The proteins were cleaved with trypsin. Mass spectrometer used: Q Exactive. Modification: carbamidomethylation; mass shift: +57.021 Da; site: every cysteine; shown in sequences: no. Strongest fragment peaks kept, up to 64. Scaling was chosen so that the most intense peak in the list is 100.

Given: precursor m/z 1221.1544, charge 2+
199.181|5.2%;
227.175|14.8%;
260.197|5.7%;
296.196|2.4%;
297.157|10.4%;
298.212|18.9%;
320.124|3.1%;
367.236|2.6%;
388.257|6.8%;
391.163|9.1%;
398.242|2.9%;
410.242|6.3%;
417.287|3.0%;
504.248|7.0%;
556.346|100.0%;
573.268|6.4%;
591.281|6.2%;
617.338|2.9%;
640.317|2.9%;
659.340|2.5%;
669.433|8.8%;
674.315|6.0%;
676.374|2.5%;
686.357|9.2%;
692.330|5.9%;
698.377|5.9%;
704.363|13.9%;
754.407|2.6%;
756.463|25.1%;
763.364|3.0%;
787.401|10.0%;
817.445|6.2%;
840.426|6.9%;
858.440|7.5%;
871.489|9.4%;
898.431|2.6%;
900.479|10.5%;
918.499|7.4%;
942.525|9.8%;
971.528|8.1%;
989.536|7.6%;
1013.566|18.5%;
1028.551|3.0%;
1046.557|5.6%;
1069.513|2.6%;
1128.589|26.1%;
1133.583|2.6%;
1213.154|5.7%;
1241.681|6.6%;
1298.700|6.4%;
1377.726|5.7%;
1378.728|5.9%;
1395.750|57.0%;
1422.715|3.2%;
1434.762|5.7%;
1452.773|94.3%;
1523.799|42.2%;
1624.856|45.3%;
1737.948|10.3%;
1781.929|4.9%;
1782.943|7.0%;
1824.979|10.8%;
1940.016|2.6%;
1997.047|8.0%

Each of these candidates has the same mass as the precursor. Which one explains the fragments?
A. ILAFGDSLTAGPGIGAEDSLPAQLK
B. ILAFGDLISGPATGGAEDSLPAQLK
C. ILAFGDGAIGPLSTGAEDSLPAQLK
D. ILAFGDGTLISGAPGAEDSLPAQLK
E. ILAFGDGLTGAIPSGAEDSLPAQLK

ILAFGDSLTAGPGIGAEDSLPAQLK (A). How many b and y ions match? 26 for A, 13 for B, 13 for C, 13 for D and 13 for E.

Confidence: near certain, 98%
Assignments: 199.18 [a2], 227.18 [b2], 260.20 [y2], 297.16 [internal PAQ], 298.21 [b3], 320.12 [internal FGD], 388.26 [y3], 391.16 [internal AFGD], 410.24 [internal LPAQ], 556.35 [y5], 617.34 [b6], 669.43 [y6], 686.36 [b7-H2O], 698.38 [y14++], 704.36 [b7], 756.46 [y7], 817.45 [b8], 871.49 [y8], 900.48 [b9-H2O], 918.50 [b9], 971.53 [b10-H2O], 989.54 [b10], 1028.55 [b11-H2O], 1046.56 [b11], 1128.59 [y11], 1241.68 [y12], 1298.70 [y13], 1377.73 [y14-H2O], 1378.73 [y14-NH3], 1395.75 [y14], 1434.76 [y15-H2O], 1452.77 [y15], 1523.80 [y16], 1624.86 [y17], 1737.95 [y18], 1824.98 [y19], 1940.02 [y20], 1997.05 [y21]